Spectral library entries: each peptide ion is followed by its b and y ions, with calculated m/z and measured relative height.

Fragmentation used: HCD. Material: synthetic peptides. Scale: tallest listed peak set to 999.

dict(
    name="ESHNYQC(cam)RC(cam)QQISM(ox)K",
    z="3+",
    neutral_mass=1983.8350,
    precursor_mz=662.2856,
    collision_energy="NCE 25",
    msms={147.113: (70, "y(1)"), 354.141: (99, "b(3)"), 381.180: (121, "y(3)"), 677.805: (268, "y(10)^2"), 746.296: (355, "b(11)^2"), 759.337: (526, "y(11)^2"), 802.838: (140, "b(12)^2"), 816.358: (999, "y(12)^2"), 884.887: (133, "y(13)^2")}
)

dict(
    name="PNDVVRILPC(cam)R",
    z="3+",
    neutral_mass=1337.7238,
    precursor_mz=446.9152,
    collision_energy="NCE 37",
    msms={175.119: (574, "y(1)"), 212.103: (73, "b(2)"), 216.605: (22, "y(3)^2"), 327.130: (54, "b(3)"), 335.150: (31, "y(2)"), 341.188: (74, "b(6)^2"), 407.739: (52, "y(6)^2"), 426.198: (21, "b(4)"), 432.202: (411, "y(3)"), 454.272: (8, "b(8)^2"), 457.274: (126, "y(7)^2"), 506.808: (565, "y(8)^2"), 545.286: (178, "y(4)"), 564.321: (357, "y(9)^2"), 621.343: (999, "y(10)^2"), 658.370: (235, "y(5)"), 681.368: (26, "b(6)"), 794.452: (153, "b(7)")}
)

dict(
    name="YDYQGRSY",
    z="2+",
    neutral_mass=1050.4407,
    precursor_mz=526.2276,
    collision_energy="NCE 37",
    msms={182.081: (359, "y(1)"), 269.113: (157, "y(2)"), 279.098: (278, "b(2)"), 482.236: (704, "y(4)"), 610.294: (658, "y(5)"), 773.358: (999, "y(6)"), 870.374: (60, "b(7)"), 888.385: (639, "y(7)")}
)

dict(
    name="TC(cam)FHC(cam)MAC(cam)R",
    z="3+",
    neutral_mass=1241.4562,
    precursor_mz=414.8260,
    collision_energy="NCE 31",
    msms={175.119: (124, "y(1)"), 203.597: (4, "y(3)^2"), 262.086: (63, "b(2)"), 273.610: (6, "b(4)^2"), 335.150: (160, "y(2)"), 349.133: (27, "y(5)^2"), 353.625: (9, "b(5)^2"), 406.187: (380, "y(3)"), 409.154: (15, "b(3)"), 417.662: (655, "y(6)^2"), 491.196: (160, "y(7)^2"), 537.227: (355, "y(4)"), 546.213: (19, "b(4)"), 571.212: (200, "y(8)^2"), 697.258: (999, "y(5)"), 706.244: (11, "b(5)"), 834.317: (235, "y(6)"), 981.385: (17, "y(7)")}
)

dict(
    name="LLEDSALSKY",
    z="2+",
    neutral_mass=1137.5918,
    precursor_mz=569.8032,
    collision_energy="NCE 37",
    msms={182.081: (209, "y(1)"), 227.175: (882, "b(2)"), 310.176: (879, "y(2)"), 356.218: (51, "b(3)"), 397.208: (999, "y(3)"), 510.292: (379, "y(4)"), 513.261: (16, "y(9)^2"), 581.329: (155, "y(5)"), 629.314: (74, "b(6)"), 668.361: (333, "y(6)"), 783.388: (351, "y(7)"), 912.431: (655, "y(8)"), 1025.515: (234, "y(9)")}
)